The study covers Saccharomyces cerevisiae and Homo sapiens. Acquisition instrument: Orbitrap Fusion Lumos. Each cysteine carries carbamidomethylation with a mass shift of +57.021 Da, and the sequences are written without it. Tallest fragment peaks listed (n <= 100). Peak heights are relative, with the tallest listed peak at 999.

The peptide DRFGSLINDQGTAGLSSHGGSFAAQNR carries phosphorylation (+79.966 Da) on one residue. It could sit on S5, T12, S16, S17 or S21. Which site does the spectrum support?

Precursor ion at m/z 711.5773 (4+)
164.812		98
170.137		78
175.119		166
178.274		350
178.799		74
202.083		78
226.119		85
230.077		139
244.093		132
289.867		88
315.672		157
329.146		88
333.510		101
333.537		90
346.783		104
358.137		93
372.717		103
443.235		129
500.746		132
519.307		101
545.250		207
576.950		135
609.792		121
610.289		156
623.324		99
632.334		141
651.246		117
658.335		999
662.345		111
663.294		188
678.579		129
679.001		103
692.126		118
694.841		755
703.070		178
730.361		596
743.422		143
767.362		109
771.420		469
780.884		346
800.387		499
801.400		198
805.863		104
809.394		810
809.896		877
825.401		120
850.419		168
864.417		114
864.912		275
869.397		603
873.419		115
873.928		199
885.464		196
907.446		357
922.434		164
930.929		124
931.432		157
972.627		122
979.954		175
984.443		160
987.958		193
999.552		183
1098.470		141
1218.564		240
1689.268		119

Result: site S5, DRFGS(ph)LINDQGTAGLSSHGGSFAAQNR. Modification at S5 explains y16++ at 780.884, y17++ at 809.394 and b7 at 869.397; modification at T12 does not. For y14++ at 694.841, y17++ at 809.394 and b7 at 869.397, S5 gives a match and placement on S16 gives none. Modification at S5 explains y14++ at 694.841, y17++ at 809.394 and b7 at 869.397; modification at S17 does not.

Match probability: 0.99
Fragment annotation: 175.119 -> y1; 202.083 -> int(GGS); 230.077 -> int(ND); 244.093 -> int(DQ); 358.137 -> int(NDQ); 443.235 -> b8-H3PO4++; 500.746 -> b9-H3PO4++; 545.250 -> b5-H3PO4; 609.792 -> y12++; 610.289 -> y12++ 13C; 658.335 -> b6-H3PO4; 694.841 -> y14++; 730.361 -> y15++; 771.420 -> b7-H3PO4; 780.884 -> y16++; 800.387 -> y17-H2O++; 809.394 -> y17++; 809.896 -> y17++ 13C; 850.419 -> y8; 864.417 -> y18-H2O++; 864.912 -> y18-NH3++; 869.397 -> b7; 873.419 -> y18++; 873.928 -> y18++ 13C; 885.464 -> b8-H3PO4; 907.446 -> y9; 922.434 -> y19-NH3++; 930.929 -> y19++; 931.432 -> y19++ 13C; 987.958 -> y20++; 1098.470 -> b9; 1218.564 -> y12